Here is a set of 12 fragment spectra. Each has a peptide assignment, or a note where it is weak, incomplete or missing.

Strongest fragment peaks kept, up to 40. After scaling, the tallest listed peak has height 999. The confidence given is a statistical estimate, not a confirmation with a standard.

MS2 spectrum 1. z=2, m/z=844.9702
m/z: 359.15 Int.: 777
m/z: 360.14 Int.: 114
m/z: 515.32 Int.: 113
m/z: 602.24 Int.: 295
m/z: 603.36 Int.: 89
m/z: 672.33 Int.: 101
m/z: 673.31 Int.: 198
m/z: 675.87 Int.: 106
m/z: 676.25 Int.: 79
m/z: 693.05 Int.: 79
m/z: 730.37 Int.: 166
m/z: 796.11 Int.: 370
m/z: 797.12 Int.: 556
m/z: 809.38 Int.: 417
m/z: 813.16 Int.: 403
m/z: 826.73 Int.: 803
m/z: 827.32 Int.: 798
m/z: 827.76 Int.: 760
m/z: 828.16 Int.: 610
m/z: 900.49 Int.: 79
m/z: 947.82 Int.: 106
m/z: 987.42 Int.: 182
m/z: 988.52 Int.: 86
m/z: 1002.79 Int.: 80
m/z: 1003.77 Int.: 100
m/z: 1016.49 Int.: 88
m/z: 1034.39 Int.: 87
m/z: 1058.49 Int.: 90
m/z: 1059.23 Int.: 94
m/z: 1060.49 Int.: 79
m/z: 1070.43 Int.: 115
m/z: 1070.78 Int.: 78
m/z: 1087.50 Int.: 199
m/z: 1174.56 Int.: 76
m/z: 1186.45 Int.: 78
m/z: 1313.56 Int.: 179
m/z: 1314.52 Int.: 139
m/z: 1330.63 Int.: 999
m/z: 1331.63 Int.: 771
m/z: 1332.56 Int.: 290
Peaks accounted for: 359.15 [y3 +PKD], 515.32 [y4 +R], 1087.50 [b9], 1174.56 [b10 +S], 1330.63 [b11 +R], 1070.43 [b9-NH3], 1313.56 [b11-NH3], 602.24 [y5 or b5-H2O], 360.14 [y3 iso1], 1314.52 [b11-NH3 iso1], 1331.63 [b11 iso1]
Likeliest peptide: YLSKQEKPLSRPKD
ID confidence: tentative

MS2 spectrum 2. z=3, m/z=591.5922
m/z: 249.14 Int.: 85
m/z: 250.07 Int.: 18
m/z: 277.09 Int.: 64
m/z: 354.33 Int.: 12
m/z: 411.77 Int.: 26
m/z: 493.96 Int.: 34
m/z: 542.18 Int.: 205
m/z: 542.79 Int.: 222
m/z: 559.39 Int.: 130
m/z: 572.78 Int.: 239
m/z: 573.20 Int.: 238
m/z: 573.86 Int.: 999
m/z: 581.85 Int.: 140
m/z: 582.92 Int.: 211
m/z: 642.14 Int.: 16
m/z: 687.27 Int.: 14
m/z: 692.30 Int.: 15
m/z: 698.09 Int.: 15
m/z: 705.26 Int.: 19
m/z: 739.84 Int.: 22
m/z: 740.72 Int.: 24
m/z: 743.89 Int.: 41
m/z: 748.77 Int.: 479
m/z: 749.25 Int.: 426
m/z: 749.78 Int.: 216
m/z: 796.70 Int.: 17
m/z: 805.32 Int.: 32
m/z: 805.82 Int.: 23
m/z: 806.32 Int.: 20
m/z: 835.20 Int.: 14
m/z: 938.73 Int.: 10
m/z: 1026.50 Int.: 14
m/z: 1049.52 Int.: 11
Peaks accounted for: 411.77 [y7^2+], 748.77 [y13^2+], 277.09 [b2 +YL], 739.84 [y13-H2O^2+], 249.14 [a2]
Likeliest peptide: YLSNNDEDDKDCTIK
ID confidence: fairly confident
Protein: Mediator of RNA polymerase II transcription subunit 14 (RGR1, P19263)
Taxon: Saccharomyces cerevisiae

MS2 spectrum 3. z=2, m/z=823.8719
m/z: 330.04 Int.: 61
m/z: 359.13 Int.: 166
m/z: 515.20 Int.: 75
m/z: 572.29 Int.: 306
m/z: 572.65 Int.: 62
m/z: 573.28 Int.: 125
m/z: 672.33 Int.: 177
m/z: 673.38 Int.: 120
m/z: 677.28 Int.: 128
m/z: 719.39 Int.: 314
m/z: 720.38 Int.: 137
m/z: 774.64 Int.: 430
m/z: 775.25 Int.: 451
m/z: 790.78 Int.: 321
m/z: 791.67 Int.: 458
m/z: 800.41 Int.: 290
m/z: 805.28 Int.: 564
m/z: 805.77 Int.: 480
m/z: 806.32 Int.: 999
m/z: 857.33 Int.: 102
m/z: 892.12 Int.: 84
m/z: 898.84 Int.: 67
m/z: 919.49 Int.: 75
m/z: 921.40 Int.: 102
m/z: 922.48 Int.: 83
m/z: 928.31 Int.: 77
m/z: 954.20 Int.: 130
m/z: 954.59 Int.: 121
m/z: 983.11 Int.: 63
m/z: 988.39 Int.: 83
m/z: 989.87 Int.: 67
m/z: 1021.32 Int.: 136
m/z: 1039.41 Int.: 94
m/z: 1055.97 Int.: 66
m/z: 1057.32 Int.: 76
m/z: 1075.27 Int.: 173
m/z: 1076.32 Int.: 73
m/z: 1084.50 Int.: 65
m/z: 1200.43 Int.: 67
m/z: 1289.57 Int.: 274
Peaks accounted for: 572.29 [y5], 719.39 [y6 +F], 921.40 [y8 +AM], 1084.50 [y9 +Y], 672.33 [y12^2+ +GSD], 928.31 [b9], 1075.27 [b10 +F], 1057.32 [b10-H2O], 720.38 [y6 iso1], 1076.32 [b10 iso1]
Likeliest peptide: STDGSDYAMFPTNIK
ID confidence: fairly confident
Calculated mass: 1645.7294 Da
Protein: Autophagy-related protein 31 (ATG31, Q12421)
Taxon: Saccharomyces cerevisiae
Order taken from the database: S1-D3, G4-D6, A8-M9, P11-K15

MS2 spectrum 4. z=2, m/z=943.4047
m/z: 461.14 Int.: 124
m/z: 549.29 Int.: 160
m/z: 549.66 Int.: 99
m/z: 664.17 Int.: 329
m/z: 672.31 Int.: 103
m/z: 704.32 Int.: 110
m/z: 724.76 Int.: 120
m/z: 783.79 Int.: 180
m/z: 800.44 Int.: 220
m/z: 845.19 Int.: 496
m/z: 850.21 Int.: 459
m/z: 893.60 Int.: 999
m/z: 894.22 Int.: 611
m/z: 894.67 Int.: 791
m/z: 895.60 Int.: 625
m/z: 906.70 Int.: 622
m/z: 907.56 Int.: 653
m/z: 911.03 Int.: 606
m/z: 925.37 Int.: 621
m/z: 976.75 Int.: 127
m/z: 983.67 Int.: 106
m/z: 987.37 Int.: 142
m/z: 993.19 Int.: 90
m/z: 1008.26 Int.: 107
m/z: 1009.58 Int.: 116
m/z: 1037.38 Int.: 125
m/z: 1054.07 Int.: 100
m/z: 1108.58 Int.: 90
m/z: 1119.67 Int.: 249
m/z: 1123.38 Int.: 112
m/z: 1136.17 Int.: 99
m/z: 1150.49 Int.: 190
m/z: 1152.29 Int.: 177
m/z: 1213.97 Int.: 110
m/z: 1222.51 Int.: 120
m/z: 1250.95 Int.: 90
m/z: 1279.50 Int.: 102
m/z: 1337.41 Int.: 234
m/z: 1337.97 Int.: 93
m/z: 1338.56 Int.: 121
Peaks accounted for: 549.29 [y5], 664.17 [y6 +D], 850.21 [y8 +SV], 987.37 [y9 +H], 1150.49 [y10 +Y], 1279.50 [y11 +E], 1123.38 [b9], 1222.51 [b10 +V], 1337.41 [b11 +D], 461.14 [b4-H2O]
Likeliest peptide: [Acetyl]-MFTGQEYHSVDSNSNK
ID confidence: confident
Calculated mass: 1884.7948 Da
Protein: ATF/CREB activator 2 (CST6, P40535)
Taxon: Saccharomyces cerevisiae
Order taken from the database: M1-Q5, S12-K16

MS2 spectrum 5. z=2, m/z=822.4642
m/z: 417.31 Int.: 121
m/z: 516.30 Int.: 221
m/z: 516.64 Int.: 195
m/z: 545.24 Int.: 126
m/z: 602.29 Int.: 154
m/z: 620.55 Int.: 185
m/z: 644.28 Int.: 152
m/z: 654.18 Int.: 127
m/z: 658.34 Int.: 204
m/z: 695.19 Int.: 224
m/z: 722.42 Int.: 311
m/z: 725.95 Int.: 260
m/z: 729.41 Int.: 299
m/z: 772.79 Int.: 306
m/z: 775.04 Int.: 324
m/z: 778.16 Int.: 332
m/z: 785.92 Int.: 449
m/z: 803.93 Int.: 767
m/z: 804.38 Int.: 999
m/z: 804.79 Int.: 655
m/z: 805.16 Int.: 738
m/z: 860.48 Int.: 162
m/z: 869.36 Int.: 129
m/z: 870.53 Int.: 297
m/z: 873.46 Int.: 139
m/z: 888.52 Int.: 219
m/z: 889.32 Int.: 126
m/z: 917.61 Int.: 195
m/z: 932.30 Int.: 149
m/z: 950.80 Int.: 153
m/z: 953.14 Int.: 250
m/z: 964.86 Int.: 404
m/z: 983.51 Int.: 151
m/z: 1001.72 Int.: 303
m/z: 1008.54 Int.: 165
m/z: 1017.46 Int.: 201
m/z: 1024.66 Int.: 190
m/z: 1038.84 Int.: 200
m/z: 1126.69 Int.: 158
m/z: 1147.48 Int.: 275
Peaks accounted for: 417.31 [y3 +IER], 516.30 [y4 +V], 644.28 [y5 +Q], 870.53 [y7 +II], 983.51 [y8 +I], 869.36 [b8-H2O]
Likeliest peptide: TSTIEEIIIQVIER
ID confidence: fairly confident
Calculated mass: 1642.9142 Da
Protein: Putative ATP-dependent RNA helicase ECM32 (ECM32, P32644)
Taxon: Saccharomyces cerevisiae
Order taken from the database: T1-E6, I12-R14

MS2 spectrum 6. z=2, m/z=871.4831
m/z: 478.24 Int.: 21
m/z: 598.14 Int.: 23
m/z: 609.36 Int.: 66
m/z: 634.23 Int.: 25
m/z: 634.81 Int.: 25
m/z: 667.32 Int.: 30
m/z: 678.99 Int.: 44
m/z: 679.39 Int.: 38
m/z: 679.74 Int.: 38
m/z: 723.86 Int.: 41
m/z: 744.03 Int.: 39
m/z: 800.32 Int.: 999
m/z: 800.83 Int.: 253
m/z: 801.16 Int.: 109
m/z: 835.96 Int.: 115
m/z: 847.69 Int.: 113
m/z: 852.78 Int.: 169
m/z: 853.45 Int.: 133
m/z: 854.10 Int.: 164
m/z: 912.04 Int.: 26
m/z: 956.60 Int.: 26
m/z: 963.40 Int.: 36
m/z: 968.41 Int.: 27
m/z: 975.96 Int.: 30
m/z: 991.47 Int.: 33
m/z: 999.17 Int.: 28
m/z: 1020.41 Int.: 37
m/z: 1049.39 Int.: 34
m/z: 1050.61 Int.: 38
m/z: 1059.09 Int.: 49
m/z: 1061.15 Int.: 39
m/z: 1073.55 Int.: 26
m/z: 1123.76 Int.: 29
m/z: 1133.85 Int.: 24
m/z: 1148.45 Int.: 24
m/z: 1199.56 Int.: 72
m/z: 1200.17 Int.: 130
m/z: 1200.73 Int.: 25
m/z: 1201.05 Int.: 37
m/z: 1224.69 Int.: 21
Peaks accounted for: 1020.41 [y8], 609.36 [b5]
Likeliest peptide: SQHKKILEELDFVR
ID confidence: tentative

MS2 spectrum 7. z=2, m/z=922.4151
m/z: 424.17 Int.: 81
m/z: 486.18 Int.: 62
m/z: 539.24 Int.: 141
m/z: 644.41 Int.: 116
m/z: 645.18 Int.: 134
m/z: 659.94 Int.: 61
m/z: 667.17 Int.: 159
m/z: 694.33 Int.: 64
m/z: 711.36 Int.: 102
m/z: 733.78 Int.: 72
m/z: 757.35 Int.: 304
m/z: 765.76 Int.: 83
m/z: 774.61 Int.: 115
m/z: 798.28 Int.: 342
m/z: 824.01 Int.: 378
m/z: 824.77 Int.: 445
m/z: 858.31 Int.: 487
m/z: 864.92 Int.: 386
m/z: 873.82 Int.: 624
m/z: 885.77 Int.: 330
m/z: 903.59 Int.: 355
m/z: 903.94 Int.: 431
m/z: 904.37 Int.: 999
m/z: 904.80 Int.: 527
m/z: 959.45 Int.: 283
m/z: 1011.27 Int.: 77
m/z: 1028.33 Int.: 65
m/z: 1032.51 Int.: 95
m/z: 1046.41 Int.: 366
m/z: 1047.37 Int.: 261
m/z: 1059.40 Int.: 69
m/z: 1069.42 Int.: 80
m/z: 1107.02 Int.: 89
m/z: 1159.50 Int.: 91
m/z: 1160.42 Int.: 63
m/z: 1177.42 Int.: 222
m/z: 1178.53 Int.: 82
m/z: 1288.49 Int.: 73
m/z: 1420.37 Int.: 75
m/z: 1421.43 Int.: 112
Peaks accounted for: 757.35 [y8], 858.31 [y9 +T], 959.45 [y10 +T], 1046.41 [y11 +S], 1177.42 [y12 +M], 1420.37 [y14 +DQ], 774.61 [y15^2+ +Q], 424.17 [b4], 539.24 [b5 +D], 667.17 [b6 +Q], 798.28 [b7 +M], 1028.33 [y11-H2O], 1159.50 [y12-H2O], 1288.49 [y13-NH3], 644.41 [y13-H2O^2+], 765.76 [y15-H2O^2+], 1069.42 [b10-H2O], 1059.40 [a10], 1047.37 [y11 iso1], 1178.53 [y12 iso1]
Likeliest peptide: [Gln->pyro-Glu]-QLAQDQMSTTGSNSAGHK
ID confidence: fairly confident
Calculated mass: 1842.8166 Da
Protein: Clustered mitochondria protein 1 (CLU1, Q03690)
Taxon: Saccharomyces cerevisiae
Order taken from the database: Q1-A3, G11-K18

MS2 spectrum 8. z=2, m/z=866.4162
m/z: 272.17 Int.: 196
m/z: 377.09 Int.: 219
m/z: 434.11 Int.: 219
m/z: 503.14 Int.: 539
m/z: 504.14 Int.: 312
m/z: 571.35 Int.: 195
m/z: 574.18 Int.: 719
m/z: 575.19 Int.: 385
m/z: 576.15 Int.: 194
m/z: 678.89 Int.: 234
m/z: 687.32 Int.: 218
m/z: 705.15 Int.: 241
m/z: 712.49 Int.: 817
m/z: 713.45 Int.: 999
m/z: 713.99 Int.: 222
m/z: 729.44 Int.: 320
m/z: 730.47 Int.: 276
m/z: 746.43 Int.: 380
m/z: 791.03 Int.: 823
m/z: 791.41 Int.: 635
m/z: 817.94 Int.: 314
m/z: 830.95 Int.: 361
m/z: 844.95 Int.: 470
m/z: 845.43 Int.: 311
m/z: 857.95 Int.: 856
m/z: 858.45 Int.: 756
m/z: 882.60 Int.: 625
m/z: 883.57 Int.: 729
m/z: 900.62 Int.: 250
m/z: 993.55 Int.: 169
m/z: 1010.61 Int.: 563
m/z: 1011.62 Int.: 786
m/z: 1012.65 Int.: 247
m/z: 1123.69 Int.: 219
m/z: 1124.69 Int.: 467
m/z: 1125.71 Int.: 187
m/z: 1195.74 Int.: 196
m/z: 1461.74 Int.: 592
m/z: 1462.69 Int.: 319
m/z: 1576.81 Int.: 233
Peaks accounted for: 574.18 [y5], 272.17 [b2 +RD], 858.45 [b7]
Likeliest peptide: RDENEDVSGREAQVK
ID confidence: leaning

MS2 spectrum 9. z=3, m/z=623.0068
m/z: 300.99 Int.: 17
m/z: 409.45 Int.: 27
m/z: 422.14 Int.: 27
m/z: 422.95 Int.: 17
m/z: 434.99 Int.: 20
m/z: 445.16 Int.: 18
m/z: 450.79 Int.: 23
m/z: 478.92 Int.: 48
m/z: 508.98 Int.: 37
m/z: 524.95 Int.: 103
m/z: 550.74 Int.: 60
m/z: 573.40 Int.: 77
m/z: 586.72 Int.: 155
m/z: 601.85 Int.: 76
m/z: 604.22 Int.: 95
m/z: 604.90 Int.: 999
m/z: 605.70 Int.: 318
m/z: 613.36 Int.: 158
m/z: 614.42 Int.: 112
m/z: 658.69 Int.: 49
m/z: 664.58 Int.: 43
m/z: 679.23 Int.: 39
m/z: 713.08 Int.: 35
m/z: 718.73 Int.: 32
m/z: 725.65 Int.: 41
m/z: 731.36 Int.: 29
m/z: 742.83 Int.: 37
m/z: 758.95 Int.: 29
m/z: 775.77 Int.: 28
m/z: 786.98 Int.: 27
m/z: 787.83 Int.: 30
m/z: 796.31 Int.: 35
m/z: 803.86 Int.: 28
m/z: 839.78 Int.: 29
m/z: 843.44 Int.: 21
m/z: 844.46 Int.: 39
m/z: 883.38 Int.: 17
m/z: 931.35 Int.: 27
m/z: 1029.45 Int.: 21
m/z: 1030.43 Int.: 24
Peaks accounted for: 843.44 [b8], 450.79 [b9^2+ +G], 1029.45 [b10 +E]
Likeliest peptide: TSLLMALLGEMYLLNGK
ID confidence: fairly confident
Calculated mass: 1865.9995 Da
Protein: ATP-dependent bile acid permease (YBT1, P32386)
Taxon: Saccharomyces cerevisiae
Order taken from the database: T1-L8, M11-K17

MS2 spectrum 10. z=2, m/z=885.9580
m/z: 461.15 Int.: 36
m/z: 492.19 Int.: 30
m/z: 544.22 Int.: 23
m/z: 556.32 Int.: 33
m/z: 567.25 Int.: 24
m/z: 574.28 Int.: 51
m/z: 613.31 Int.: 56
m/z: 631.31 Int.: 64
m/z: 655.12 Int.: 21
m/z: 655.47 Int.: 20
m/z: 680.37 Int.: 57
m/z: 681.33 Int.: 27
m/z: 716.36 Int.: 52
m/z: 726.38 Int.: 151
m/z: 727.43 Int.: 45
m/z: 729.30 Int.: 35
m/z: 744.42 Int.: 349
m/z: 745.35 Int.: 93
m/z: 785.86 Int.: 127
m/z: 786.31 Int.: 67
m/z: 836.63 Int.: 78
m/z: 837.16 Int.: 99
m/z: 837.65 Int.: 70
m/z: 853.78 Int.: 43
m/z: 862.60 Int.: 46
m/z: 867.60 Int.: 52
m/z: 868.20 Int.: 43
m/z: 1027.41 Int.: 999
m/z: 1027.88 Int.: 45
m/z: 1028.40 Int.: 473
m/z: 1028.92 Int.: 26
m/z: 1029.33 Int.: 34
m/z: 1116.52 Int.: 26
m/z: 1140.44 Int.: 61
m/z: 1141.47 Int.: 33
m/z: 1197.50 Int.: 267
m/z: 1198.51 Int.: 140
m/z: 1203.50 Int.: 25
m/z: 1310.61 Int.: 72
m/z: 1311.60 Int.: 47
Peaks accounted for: 492.19 [y4], 655.12 [y5 +Y], 1027.41 [y8 +PFQ], 1140.44 [y9 +I], 1197.50 [y10 +G], 1310.61 [y11 +I], 729.30 [y12^2+ +M[Oxidation]], 785.86 [y13^2+ +L], 461.15 [b4], 574.28 [b5 +I], 631.31 [b6 +G], 744.42 [b7 +I], 1116.52 [b10 +PFQ], 556.32 [b5-H2O], 613.31 [b6-H2O], 726.38 [b7-H2O], 716.36 [a7], 727.43 [b7-H2O iso1], 745.35 [b7 iso1], 1141.47 [y9 iso1], 1198.51 [y10 iso1], 1311.60 [y11 iso1]
Likeliest peptide: TVLM[Oxidation]IGIPFQYTESR
ID confidence: confident
Calculated mass: 1769.9022 Da
Protein: General transcription and DNA repair factor IIH helicase subunit XPD/RAD3 (RAD3, P06839)
Taxon: Saccharomyces cerevisiae
Order taken from the database: T1-V2, P8-Q10, T12-R15

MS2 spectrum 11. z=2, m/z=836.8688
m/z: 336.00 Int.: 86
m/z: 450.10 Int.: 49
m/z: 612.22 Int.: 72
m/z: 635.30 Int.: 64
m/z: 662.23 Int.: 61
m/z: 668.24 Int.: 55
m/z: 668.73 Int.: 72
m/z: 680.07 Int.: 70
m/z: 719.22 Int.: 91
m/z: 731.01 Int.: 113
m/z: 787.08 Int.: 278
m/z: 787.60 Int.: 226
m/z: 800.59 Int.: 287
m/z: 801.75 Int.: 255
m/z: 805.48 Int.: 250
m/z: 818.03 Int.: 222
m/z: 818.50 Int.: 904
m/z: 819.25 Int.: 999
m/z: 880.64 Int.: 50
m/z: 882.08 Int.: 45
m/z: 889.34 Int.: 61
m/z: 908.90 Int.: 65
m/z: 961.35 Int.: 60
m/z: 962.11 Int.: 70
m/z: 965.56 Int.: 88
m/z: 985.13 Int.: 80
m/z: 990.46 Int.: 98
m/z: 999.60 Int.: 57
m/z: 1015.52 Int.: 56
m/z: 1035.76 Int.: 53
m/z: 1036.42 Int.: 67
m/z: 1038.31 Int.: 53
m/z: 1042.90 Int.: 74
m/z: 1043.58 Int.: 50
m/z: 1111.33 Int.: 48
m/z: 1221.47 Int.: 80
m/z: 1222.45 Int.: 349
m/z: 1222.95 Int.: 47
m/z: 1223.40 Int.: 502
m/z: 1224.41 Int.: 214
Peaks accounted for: 1223.40 [y9], 450.10 [b4], 680.07 [b6 +DD], 1222.45 [b10], 662.23 [b6-H2O], 818.50 [b7-H2O], 819.25 [b7-NH3 or y6-H2O], 1224.41 [y9 iso1]
Likeliest peptide: HQIADDRPWCRM[+15.9949]E
ID confidence: fairly confident
Protein: Protein BTN1 (YHC3, P47040)
Taxon: Saccharomyces cerevisiae

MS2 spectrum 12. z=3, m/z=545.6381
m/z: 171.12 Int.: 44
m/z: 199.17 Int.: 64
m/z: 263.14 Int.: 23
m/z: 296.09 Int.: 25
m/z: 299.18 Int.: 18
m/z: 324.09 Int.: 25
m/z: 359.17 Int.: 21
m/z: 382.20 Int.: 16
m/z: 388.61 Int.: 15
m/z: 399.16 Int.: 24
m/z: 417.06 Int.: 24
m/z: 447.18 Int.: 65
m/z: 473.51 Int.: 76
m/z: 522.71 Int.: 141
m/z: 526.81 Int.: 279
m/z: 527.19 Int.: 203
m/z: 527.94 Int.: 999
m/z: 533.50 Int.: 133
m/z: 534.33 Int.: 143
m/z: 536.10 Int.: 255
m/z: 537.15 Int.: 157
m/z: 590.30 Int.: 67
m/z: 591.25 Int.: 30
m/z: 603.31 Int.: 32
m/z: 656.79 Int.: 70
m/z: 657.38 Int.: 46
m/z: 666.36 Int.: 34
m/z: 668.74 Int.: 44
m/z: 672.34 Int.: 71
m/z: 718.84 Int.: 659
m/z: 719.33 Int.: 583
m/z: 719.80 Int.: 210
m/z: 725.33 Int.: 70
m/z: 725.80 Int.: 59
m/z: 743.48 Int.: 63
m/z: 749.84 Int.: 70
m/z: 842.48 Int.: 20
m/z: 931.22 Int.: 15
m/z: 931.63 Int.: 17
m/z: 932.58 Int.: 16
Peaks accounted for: 533.50 [y9^2+], 417.06 [b7^2+], 931.63 [b8 +V], 522.71 [b9^2+ +L]
Likeliest peptide: RWGLGYVVLTTVDR
ID confidence: fairly confident
Calculated mass: 1633.8940 Da
Protein: Lipoyl synthase, mitochondrial (LIP5, P32875)
Taxon: Saccharomyces cerevisiae
Order taken from the database: R1-G5, Y6-V7, T10-R14

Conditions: Sampled organism(s): Saccharomyces cerevisiae. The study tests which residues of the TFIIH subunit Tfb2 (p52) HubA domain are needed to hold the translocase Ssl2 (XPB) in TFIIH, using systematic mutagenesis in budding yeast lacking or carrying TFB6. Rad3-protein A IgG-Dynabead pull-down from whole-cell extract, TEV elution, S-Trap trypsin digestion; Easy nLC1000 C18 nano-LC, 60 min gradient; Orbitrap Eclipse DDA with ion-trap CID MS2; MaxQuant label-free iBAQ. Proteins were subjected to digestion with trypsin. Analysis was carried out on Orbitrap Eclipse. The fragment scans are low resolution (about ±0.5 m/z).